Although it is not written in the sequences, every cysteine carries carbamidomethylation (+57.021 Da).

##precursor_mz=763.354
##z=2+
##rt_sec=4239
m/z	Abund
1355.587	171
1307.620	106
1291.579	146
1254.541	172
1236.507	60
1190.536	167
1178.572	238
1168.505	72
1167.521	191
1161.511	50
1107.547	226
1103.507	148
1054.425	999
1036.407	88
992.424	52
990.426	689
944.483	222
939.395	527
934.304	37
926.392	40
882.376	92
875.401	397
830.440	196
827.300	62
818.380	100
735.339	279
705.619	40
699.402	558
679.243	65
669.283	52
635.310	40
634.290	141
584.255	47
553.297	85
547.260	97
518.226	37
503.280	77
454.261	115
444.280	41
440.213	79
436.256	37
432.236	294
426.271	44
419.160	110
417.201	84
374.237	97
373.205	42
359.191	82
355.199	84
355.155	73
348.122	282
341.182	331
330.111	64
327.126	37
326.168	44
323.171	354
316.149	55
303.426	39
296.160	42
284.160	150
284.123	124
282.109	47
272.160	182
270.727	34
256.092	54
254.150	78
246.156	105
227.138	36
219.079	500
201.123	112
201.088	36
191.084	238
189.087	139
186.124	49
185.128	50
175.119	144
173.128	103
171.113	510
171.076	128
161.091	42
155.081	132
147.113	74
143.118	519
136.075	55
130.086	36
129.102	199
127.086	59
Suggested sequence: AVTSIDGM[Oxidation]TSDWAR, probability 0.99
Share of listed intensity explained: 54%
Source protein: GMP synthase [glutamine-hydrolyzing] (guaA, A0ABN3Z535)
Position in protein: 462-475
Organism: Bacillus atrophaeus
Fragment ions:
* 143.118 = a2+
* 161.091 = internal TS-CO
* 171.076 = internal TS-H2O
* 171.113 = b2+
* 173.128 = internal VT-CO
* 175.119 = y1+
* 189.087 = internal TS
* 201.123 = internal VT
* 246.156 = y2+
* 254.150 = b3-H2O+
* 272.160 = b3+
* 316.149 = internal SID
* 341.182 = b4-H2O+
* 359.191 = b4+
* 432.236 = y3+
* 454.261 = b5-H2O+
* 547.260 = y4+
* 584.255 = y10++
* 634.290 = y5+
* 735.339 = y6+
* 818.380 = y7-CH4SO+
* 875.401 = y8-CH4SO+
* 882.376 = y7+
* 939.395 = y8+
* 990.426 = y9-CH4SO+
* 1036.407 = y9-H2O+
* 1054.425 = y9+
* 1103.507 = y10-CH4SO+
* 1190.536 = y11-CH4SO+
* 1254.541 = y11+
* 1355.587 = y12+
Probable second peptide in the scan: M[Oxidation]AEAYNMPVENIK, charge 2, m/z 763.36; its peaks: y1+ 147.113, b2+ 219.079, b3+ 348.122, y3+ 374.237, b4+ 419.160, y4+ 503.280, y6+ 699.402, b7+ 827.300, y7+ 830.440, y8+ 944.483, y9+ 1107.547, y11+ 1307.620

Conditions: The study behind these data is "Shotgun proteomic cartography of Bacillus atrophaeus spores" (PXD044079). The sample was prepared from Bacillus atrophaeus ATCC 9372. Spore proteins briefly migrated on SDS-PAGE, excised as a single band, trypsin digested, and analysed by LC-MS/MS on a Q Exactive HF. Recorded for this sample: strain: ATCC 9372; material: spores; extract: SDS-PAGE single band, trypsin digest. The proteins had been digested by trypsin. Source instrument: Q Exactive HF.